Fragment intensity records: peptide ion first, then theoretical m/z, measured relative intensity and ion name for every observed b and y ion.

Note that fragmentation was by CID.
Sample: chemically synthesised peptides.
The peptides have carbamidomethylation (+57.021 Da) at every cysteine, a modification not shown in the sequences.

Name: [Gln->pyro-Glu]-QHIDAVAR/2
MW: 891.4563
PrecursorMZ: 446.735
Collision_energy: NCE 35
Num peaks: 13
175.119 50 y1
246.156 270 y2
249.098 999 b2
345.224 250 y3
362.182 370 b3
391.219 10 y7²⁺
416.262 290 y4
477.209 270 b4
531.289 929 y5
548.246 280 b5
644.373 629 y6
647.315 150 b6
718.352 40 b7

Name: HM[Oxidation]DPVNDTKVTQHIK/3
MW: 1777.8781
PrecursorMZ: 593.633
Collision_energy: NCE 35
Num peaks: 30
260.197 79 y2
285.102 105 b2
363.219 79 y6²⁺
397.256 79 y3
400.129 210 b3
413.163 26 b7²⁺
427.266 105 y7²⁺
463.687 53 b8²⁺
477.790 999 y8²⁺
497.181 53 b4
525.314 53 y4
527.735 53 b9²⁺
535.304 210 y9²⁺
577.269 210 b10²⁺
626.362 237 y5
627.793 105 b11²⁺
641.859 79 y11²⁺
690.386 973 y12²⁺
691.822 131 b12²⁺
710.293 105 b6
725.430 447 y6
747.899 421 y13²⁺
760.352 421 b13²⁺
816.894 289 b14²⁺
821.417 605 y14²⁺
825.320 500 b7
853.525 79 y7
926.367 184 b8
954.573 53 y8
1054.462 26 b9

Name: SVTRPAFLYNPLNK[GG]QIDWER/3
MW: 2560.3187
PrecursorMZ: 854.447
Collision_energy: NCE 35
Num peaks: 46
303.138 20 y4²⁺
304.162 50 y2
306.677 10 b6²⁺
436.753 30 b8²⁺
444.257 70 b4
490.241 350 y3
518.285 60 b9²⁺
541.309 20 b5
544.778 80 y7²⁺
575.306 100 b10²⁺
601.799 150 y8²⁺
605.268 330 y4
612.346 40 b6
623.833 120 b11²⁺
658.341 60 y9²⁺
680.375 70 b12²⁺
706.868 999 y10²⁺
718.352 290 y5
737.396 40 b13²⁺
759.415 150 b7
763.889 130 y11²⁺
845.421 40 y12²⁺
846.410 120 y6
858.465 10 b14²⁺
872.499 240 b8
901.963 40 y13²⁺
922.494 90 b15²⁺
975.497 20 y14²⁺
979.036 60 b16²⁺
1011.016 20 y15²⁺
1035.562 320 b9
1036.550 220 b17²⁺
1059.542 50 y16²⁺
1088.548 210 y7
1129.589 100 b18²⁺
1137.593 30 y17²⁺
1149.605 809 b10
1188.116 40 y18²⁺
1194.111 50 b19²⁺
1202.591 330 y8
1246.658 10 b11
1315.675 40 y9
1359.742 90 b12
1412.728 130 y10
1473.785 70 b13
1526.771 30 y11

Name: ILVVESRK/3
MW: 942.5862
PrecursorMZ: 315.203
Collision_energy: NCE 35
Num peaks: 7
227.175 270 b2
260.148 10 y4²⁺
359.216 480 y6²⁺
390.246 40 y3
415.758 999 y7²⁺
519.289 90 y4
618.357 20 y5

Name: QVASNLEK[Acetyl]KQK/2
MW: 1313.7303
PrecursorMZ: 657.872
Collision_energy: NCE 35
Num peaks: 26
228.134 130 b2
275.171 150 y2
299.171 160 b3
386.203 60 b4
403.266 200 y3
408.253 20 y6²⁺
456.743 20 b8²⁺
465.274 120 y7²⁺
500.246 80 b5
508.790 270 y8²⁺
520.790 30 b9²⁺
544.309 919 y9²⁺
573.372 649 y4
584.820 260 b10²⁺
593.843 230 y10²⁺
613.330 60 b6
702.414 420 y5
742.373 120 b7
815.499 320 y6
912.479 160 b8
929.541 280 y7
1016.573 519 y8
1040.573 140 b9
1087.611 999 y9
1168.632 120 b10
1186.679 60 y10

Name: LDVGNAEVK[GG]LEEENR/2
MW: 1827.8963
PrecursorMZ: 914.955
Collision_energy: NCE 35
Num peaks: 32
289.162 90 y2
328.187 10 b3
385.208 10 b4
418.204 140 y3
499.251 40 b5
547.247 390 y4
565.794 20 y8²⁺
570.288 110 b6
630.315 10 y9²⁺
665.833 50 y10²⁺
676.290 589 y5
699.331 110 b7
722.855 100 y11²⁺
751.366 330 y12²⁺
770.878 30 b13²⁺
789.374 919 y6
798.399 240 b8
800.900 799 y13²⁺
827.900 20 b14²⁺
858.413 210 y14²⁺
1031.512 999 y7
1040.537 250 b9
1130.580 619 y8
1153.621 210 b10
1259.623 490 y9
1282.664 170 b11
1330.660 260 y10
1411.706 80 b12
1444.703 50 y11
1501.724 60 y12
1540.749 70 b13
1654.792 30 b14

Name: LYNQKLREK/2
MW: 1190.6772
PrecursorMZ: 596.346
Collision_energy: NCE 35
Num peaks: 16
276.155 74 y2
277.155 185 b2
391.198 111 b3
432.257 518 y3
458.272 999 y7²⁺
519.256 111 b4
523.293 555 b8²⁺
539.804 629 y8²⁺
545.341 703 y4
647.351 111 b5
673.436 481 y5
760.435 185 b6
801.494 185 y6
915.537 444 y7
916.536 333 b7
1045.579 259 b8

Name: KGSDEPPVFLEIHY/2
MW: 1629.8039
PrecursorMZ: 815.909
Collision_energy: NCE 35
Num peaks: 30
273.156 20 b3
319.140 270 y2
388.183 150 b4
432.224 90 y3
479.237 20 b9²⁺
517.225 190 b5
535.779 60 b10²⁺
557.800 50 y9²⁺
561.267 70 y4
600.301 130 b11²⁺
614.278 20 b6
656.843 40 b12²⁺
674.351 70 y5
711.331 170 b7
723.351 10 y12²⁺
725.372 729 b13²⁺
751.862 20 y13²⁺
810.399 20 b8
821.419 40 y6
920.488 20 y7
957.468 160 b9
1017.540 70 y8
1070.552 150 b10
1114.593 779 y9
1199.594 410 b11
1243.636 180 y10
1312.678 999 b12
1358.663 10 y11
1445.695 20 y12
1502.716 90 y13